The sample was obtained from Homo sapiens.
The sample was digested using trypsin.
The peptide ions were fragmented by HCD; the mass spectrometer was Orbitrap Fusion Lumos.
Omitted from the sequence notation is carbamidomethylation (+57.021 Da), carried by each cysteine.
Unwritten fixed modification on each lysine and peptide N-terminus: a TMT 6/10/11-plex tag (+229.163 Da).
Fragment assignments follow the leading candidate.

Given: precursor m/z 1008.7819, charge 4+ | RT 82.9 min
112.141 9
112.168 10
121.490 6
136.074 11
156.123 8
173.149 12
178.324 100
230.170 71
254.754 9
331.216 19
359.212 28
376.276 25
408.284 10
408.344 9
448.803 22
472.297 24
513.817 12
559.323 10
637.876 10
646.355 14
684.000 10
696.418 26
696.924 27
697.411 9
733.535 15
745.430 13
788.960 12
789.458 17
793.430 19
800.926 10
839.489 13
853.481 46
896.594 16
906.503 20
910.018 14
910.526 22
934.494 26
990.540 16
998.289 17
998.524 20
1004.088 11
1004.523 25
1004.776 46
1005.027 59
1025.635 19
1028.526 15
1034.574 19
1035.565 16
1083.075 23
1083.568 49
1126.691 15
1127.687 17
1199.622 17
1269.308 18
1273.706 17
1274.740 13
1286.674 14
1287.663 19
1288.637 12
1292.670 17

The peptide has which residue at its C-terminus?
K = lysine.

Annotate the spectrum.
y1 376.28, y2 733.54, y3 896.59, y3 2+ 448.80, y4 1025.64, y5 1126.69, y11 2+ 934.49, b1 359.21, b2 472.30, b3 559.32, b4 646.36, b5 793.43, b6 906.50, b7 1034.57, b8 2+ 696.42, b10 2+ 788.96, b11 2+ 853.48, b12 2+ 910.02, b15 2+ 1083.08, y9-NH3 2+ 800.93, a1 331.22, precursor-NH3 4+ 1004.52, immonium Y 136.07, tag ion 230.17, b8 2+ 13C 696.92, b10 2+ 13C 789.46, b12 2+ 13C 910.53, precursor-NH3 4+ 13C 1004.78, precursor-NH3 4+ 13C2 1005.03, b15 2+ 13C 1083.57, y5 13C 1127.69

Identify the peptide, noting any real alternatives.
#1 ELSSFIQKGQELCADYSENTFTEYKK (prob. 0.99)

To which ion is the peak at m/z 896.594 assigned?
Peak at m/z 896.594, assigned y3: the last 3 residues (YKK), charge 1+.

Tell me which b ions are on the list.
b1, b2, b3, b4, b5, b6, b7, b8, b10, b11, b12 and b15.